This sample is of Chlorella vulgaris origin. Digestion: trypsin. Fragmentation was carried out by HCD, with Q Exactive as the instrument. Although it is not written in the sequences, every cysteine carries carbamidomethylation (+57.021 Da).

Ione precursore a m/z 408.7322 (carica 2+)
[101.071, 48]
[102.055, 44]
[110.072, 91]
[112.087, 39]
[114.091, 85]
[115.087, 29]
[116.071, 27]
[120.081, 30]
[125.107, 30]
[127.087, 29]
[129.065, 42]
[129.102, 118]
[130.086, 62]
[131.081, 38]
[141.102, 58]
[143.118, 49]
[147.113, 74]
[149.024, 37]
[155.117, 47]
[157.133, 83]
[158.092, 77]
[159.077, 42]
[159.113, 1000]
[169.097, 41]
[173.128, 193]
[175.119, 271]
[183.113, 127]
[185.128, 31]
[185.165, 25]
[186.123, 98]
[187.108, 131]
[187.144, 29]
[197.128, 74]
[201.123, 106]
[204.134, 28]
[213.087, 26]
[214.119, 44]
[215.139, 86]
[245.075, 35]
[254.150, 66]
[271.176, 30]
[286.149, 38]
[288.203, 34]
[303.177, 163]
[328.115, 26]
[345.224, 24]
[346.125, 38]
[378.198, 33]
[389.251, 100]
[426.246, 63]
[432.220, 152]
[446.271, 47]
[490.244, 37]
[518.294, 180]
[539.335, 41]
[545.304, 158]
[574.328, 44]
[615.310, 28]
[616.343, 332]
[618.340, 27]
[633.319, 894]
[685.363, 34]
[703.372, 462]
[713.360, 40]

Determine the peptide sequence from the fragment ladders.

With m/z 408.7322 and charge 2+, the precursor has a neutral mass of 815.450 Da.

y ladder, starting at 19.018 for water plus a proton, read from the C-terminus:
y1 175.119: +156.101 = R
y2 303.177: +128.058 = Q
y3 432.220: +129.043 = E
y4 545.304: +113.084 = L/I
y5 616.343: +71.039 = A
y6 703.372: +87.029 = S
Subtract the last y ion from the whole peptide (MH+): 113.09 = L/I

LSALEQR, calculated mass 815.450 Da, is the peptide that was matched. Caveat: nothing in these steps tells L from I.

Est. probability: 99%
What each peak is:
immonium Q 101.07
immonium E 102.06
immonium R-NH3 112.09
y(1)-NH3 158.09
a(2) 173.13
y(1) 175.12
b(2)-H2O 183.11
b(2) 201.12
b(3)-H2O 254.15
y(2)-NH3 286.15
y(2) 303.18
y(3) 432.22
y(4) 545.30
y(5) 616.34
y(6)-H2O 685.36
y(6) 703.37